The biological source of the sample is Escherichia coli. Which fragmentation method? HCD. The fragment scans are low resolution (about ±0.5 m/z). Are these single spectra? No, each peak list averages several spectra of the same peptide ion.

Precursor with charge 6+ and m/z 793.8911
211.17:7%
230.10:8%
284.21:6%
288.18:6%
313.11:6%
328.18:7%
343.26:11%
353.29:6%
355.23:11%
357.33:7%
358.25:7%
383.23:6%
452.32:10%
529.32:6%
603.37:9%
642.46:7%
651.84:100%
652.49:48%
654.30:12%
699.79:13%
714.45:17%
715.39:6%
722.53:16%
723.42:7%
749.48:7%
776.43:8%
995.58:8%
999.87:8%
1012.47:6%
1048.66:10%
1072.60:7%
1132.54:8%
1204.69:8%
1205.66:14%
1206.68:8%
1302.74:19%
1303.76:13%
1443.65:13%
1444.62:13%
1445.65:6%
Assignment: ATTQQSGFAPAASPLASTIVQTPDDAIVAGFTSIPSQGDNMPAYHAR
Probability: 60%
Peak annotations:
mz,ion
714.45,y6
722.53,y13^2
1444.62,y13 13C
1443.65,y13
529.32,y4-NH3
715.39,y6 13C
383.23,y3